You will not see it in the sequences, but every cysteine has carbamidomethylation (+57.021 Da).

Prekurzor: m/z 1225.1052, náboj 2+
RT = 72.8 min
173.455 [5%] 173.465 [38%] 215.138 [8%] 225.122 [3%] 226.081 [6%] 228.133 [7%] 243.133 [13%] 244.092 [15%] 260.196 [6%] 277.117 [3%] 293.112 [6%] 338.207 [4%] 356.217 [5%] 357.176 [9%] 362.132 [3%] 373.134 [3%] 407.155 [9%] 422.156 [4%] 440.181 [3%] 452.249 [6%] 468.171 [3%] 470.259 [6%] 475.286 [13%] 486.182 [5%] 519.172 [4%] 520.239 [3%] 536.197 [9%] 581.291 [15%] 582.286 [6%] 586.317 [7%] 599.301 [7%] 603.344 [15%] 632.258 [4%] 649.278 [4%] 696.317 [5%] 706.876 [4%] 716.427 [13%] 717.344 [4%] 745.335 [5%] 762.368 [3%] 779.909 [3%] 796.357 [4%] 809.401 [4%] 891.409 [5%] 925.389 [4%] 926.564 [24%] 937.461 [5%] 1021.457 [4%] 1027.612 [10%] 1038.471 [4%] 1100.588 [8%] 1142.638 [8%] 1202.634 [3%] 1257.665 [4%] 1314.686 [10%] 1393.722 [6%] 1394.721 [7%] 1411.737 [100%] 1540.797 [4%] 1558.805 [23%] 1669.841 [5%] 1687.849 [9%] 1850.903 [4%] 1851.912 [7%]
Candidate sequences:
#1 ELLNEYEFPGDDTPIIQGSALK 99%
Monoisotopic mass: 2448.2060 Da
Error: -4.2 ppm
Cleavages seen: 16 of 21
Observed mass: 2448.196 Da
Order not shown by the fragments: E1-L2, P14-I15, G18-A20, L21-K22
Peak assignments: 260.196 is y2+, 475.286 is y5+, 603.344 is y6+, 716.427 is y7+, 926.564 is y9+, 1027.612 is y10+, 1142.638 is y11+, 1257.665 is y12+, 1314.686 is y13+, 1411.737 is y14+, 1558.805 is y15+, 779.909 is y15++, 1687.849 is y16+, 1850.903 is y17+, 243.133 is b2+, 356.217 is b3+, 470.259 is b4+, 599.301 is b5+, 762.368 is b6+, 891.409 is b7+, 1038.471 is b8+, 586.317 is y6-NH3+, 1393.722 is y14-H2O+, 1394.721 is y14-NH3+, 1540.797 is y15-H2O+, 1669.841 is y16-H2O+, 225.122 is b2-H2O+, 338.207 is b3-H2O+, 452.249 is b4-H2O+, 581.291 is b5-H2O+, 745.335 is b6-NH3+, 1021.457 is b8-NH3+, 215.138 is a2+, 226.081 is int NE-H2O, 228.133 is int LN, 244.092 is int NE, 277.117 is int EF, 293.112 is int EY, 357.176 is int LNE, 407.155 is int NEY, 422.156 is int EYE, 440.181 is int YEF, 486.182 is int PGDDT, 520.239 is int LNEY, 536.197 is int NEYE, 1851.912 is y17+ M+1

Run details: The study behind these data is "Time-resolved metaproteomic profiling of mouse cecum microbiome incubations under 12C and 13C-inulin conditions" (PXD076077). Enzymatic digestion was performed using trypsin. The mass spectrometer used was Orbitrap Fusion, with HCD as the fragmentation method.